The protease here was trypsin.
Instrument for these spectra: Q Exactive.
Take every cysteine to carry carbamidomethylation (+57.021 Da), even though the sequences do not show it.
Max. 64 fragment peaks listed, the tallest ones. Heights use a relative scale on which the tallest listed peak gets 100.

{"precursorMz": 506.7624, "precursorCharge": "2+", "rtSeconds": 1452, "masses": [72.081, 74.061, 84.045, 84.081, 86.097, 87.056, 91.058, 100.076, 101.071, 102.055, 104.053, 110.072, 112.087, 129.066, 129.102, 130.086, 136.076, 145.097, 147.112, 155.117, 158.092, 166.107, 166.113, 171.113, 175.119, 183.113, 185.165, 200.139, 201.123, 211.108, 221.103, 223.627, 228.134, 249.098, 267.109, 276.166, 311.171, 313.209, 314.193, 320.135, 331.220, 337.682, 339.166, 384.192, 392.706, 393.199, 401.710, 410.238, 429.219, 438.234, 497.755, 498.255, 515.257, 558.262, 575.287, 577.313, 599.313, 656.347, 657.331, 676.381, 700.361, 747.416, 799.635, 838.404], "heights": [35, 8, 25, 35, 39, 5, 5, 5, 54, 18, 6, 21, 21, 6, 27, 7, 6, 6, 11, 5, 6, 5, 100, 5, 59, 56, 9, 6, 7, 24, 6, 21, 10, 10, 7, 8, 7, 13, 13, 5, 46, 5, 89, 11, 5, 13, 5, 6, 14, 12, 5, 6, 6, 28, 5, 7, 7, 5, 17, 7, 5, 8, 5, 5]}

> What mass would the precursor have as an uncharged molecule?
The expression (m/z − 1.00728) × 2 evaluates to 1011.510 Da.

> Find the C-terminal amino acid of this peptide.
R, that is, arginine.

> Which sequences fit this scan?
1. [-17.0265]-QVQVEDRR (confidence 99%)

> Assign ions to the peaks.
72.081,V immonium
84.045,a1+
101.071,Q immonium
102.055,E immonium
112.087,R-NH3 immonium
158.092,y1-NH3+
175.119,y1+
183.113,a2+
200.139,int VQ-CO
211.108,b2+
228.134,int VQ
311.171,a3+
313.209,y2-H2O+
314.193,y2-NH3+
331.220,y2+
337.682,y5++
339.166,b3+
392.706,y6-H2O++
393.199,y6-NH3++
401.710,y6++
410.238,a4+
429.219,y3-NH3+
438.234,b4+
497.755,precursor-H2O++
498.255,precursor-H2O++ isotope
558.262,y4-NH3+
575.287,y4+
656.347,y5-H2O+
657.331,y5-NH3+
838.404,b7+

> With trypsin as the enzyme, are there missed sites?
The chain stayed uncut after R7, which makes 1.

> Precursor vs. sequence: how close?
Calc. m/z 506.7622, error +0.5 ppm.

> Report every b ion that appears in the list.
b2, b3, b4 and b7.